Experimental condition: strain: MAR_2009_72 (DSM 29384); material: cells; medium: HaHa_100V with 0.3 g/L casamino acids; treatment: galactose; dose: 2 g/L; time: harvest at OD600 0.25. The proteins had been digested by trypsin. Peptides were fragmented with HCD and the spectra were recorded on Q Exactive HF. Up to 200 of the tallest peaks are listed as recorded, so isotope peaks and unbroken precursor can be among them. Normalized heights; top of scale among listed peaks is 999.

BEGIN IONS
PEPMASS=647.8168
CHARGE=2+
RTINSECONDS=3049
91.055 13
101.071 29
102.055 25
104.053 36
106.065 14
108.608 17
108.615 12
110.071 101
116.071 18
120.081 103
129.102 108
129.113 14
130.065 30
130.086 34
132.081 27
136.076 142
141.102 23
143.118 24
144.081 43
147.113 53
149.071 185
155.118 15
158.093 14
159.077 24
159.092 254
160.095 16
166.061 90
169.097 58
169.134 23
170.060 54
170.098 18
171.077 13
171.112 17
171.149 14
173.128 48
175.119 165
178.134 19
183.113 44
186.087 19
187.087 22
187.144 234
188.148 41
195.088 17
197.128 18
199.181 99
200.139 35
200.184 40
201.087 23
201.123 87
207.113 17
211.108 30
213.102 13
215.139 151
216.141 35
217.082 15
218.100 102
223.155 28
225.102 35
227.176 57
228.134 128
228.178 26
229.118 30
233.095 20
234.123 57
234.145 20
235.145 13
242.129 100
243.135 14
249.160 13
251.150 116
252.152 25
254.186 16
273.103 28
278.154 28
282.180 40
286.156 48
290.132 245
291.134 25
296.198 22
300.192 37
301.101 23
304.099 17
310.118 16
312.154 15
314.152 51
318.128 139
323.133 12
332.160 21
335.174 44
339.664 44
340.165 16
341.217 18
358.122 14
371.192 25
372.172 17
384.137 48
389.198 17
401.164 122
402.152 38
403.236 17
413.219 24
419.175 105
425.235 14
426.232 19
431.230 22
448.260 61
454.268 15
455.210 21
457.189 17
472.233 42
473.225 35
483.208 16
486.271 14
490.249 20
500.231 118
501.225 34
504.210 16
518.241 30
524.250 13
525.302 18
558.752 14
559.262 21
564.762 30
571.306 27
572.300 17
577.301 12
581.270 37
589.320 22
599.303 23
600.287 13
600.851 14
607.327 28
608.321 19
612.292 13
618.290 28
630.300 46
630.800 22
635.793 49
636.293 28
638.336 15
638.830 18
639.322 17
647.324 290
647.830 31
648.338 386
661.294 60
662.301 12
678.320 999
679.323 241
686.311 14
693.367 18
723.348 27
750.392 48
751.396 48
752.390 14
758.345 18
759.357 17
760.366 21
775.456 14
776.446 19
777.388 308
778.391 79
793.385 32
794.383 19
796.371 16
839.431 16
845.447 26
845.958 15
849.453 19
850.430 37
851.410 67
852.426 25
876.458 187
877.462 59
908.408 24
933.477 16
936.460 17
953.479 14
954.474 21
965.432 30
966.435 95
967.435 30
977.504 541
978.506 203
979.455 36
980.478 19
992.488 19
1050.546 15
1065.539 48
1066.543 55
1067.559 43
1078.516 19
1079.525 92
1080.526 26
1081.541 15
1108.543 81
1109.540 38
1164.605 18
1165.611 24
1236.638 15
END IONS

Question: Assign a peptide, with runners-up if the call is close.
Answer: WMTVVPGGYER - near certain, 99%

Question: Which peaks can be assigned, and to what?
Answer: 102.055 (imm(E)) | 104.053 (imm(M)) | 129.113 (imm(R)) | 136.076 (imm(Y)) | 158.093 (y1-NH3) | 159.092 (imm(W)) | 160.095 (imm(W) isotope) | 169.134 (int(VP-CO)) | 173.128 (int(TV-CO)) | 175.119 (y1) | 183.113 (int(TV-H2O)) | 197.128 (int(VP)) | 201.123 (int(TV)) | 233.095 (int(MT)) | 282.180 (int(TVV-H2O)) | 290.132 (a2) | 291.134 (a2 isotope) | 296.198 (int(VVP)) | 300.192 (int(TVV)) | 318.128 (b2) | 339.664 (y6 2+) | 340.165 (y6 2+ isotope) | 389.198 (y7 2+) | 401.164 (b3-H2O) | 419.175 (b3) | 431.230 (int(MTVV)) | 490.249 (a4) | 500.231 (b4-H2O) | 504.210 (int(PGGYE)) | 518.241 (b4) | 524.250 (y4) | 581.270 (y5) | 599.303 (b5-H2O) | 661.294 (y6-NH3) | 662.301 (y6-NH3 isotope) | 678.320 (y6) | 679.323 (y6 isotope) | 760.366 (y7-NH3) | 777.388 (y7) | 778.391 (y7 isotope) | 876.458 (y8) | 877.462 (y8 isotope) | 977.504 (y9) | 978.506 (y9 isotope) | 1108.543 (y10) | 1109.540 (y10 isotope)

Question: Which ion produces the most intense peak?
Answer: The signal at m/z 678.320 corresponds to y6, namely the last 6 residues (PGGYER), charge 1+.

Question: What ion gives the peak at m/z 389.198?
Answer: Peak m/z 389.198 -> y7 2+: the last 7 residues (VPGGYER), charge 2+.

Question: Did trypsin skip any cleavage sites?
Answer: Missed cleavages: none.

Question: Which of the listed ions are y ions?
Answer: y1, y4, y5, y6, y7, y8, y9 and y10.